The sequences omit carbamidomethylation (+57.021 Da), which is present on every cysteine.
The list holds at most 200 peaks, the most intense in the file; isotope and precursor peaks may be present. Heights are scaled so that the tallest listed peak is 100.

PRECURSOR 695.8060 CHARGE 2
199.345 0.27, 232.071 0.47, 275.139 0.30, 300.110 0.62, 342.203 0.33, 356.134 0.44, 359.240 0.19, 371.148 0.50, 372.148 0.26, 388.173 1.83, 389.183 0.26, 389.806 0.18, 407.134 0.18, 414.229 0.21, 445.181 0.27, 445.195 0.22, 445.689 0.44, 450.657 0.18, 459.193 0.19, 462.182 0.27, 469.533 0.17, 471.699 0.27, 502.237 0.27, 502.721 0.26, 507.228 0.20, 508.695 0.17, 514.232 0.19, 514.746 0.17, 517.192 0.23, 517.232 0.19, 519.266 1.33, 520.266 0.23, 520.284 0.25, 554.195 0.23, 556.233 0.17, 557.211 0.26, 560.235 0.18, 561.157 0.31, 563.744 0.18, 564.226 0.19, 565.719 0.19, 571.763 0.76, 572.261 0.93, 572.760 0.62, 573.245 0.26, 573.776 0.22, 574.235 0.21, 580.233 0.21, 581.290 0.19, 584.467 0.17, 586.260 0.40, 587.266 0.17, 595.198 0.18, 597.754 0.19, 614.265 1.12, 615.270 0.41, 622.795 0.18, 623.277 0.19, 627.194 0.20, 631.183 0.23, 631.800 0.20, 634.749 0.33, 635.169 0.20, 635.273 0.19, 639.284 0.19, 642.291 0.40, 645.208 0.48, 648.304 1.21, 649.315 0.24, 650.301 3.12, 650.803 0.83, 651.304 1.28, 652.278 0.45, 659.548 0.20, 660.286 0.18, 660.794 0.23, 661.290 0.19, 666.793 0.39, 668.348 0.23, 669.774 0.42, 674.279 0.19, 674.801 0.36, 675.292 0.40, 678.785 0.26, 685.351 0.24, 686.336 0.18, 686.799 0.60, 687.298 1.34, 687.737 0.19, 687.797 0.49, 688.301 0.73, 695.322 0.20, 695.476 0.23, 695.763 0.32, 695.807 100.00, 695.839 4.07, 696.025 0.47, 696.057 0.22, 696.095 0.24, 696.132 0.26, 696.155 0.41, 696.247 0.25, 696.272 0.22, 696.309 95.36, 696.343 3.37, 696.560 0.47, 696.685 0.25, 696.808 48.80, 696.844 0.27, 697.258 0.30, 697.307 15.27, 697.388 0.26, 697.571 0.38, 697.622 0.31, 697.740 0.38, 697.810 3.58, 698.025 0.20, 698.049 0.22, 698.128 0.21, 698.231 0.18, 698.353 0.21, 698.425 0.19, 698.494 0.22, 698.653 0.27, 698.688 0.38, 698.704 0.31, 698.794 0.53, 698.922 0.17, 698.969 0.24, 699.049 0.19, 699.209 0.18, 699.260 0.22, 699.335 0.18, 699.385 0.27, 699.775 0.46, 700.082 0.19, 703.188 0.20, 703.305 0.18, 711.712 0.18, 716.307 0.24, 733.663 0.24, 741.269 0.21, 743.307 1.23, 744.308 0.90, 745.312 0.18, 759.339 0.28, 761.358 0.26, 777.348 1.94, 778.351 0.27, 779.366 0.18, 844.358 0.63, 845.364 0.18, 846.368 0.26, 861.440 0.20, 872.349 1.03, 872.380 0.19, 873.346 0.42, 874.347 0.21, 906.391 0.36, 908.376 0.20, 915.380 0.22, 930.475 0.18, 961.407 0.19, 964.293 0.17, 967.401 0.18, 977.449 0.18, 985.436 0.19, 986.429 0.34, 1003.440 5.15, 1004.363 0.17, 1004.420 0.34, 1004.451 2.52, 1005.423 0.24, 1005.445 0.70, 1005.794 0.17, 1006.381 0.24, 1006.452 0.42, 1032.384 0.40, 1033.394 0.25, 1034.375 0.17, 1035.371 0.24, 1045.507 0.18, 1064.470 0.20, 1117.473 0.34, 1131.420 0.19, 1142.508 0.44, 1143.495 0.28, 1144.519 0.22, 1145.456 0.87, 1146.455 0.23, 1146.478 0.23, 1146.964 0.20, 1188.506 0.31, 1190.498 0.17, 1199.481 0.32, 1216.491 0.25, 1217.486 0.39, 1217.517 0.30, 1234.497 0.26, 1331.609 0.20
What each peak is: y3 at 359.240 | y4 at 519.266 | y5 at 648.304 | y6 at 777.348 | y6²⁺ at 389.183 | y7 at 906.391 | y8 at 1003.440 | y10²⁺ at 660.286 | b2 at 232.071 | b3 at 388.173 | b5 at 614.265 | b6 at 743.307 | b7 at 872.349 | b8 at 1032.384 | b9 at 1145.456 | b10 at 1216.491 | y4-NH3 at 502.237 | y6-H2O at 759.339 | y7-NH3²⁺ at 445.181 | y8-H2O at 985.436 | y8-NH3 at 986.429 | y9-NH3 at 1142.508 | y9-NH3²⁺ at 571.763 | b3-NH3 at 371.148 | b9-H2O²⁺ at 564.226 | b10-NH3 at 1199.481 | a7 at 844.358 | a9 at 1117.473 | a10 at 1188.506 | precursor-H2O²⁺ at 686.799 | precursor-NH3²⁺ at 687.298 | precursor²⁺ at 695.807 | PEEEC internal at 645.208 | b3-NH3 M+1 at 372.148 | y4 M+1 at 520.266 | y9-NH3²⁺ M+1 at 572.261 | y9-NH3²⁺ M+2 at 572.760 | b5 M+1 at 615.270 | precursor-NH3²⁺ M+1 at 687.797 | precursor-NH3²⁺ M+2 at 688.301 | b6 M+1 at 744.308 | b6 M+2 at 745.312 | y6 M+1 at 778.351 | a7 M+1 at 845.364 | b7 M+1 at 873.346 | b7 M+2 at 874.347 | y8 M+1 at 1004.451 | y8 M+2 at 1005.445 | y8 M+3 at 1006.452 | b8 M+1 at 1033.394 | b9 M+1 at 1146.455
Top candidate: ACRPEEECLAR - very high
Mods: only the fixed ones | Molecular formula: C54H91N19O20S2 | Calculated monoisotopic mass: 1389.6129 Da | Precursor error: -11.1 ppm | Explained intensity: 39% | Backbone bonds with an ion: 10 of 10 | Neutral mass: 1389.597 Da | Residues the ladder does not order: none

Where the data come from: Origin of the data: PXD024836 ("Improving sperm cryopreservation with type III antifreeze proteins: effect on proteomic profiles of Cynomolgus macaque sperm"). Recorded for this sample: organism: Macaca fascicularis; material: sperm. Digestion protease: trypsin. Instrument | timsTOF Pro.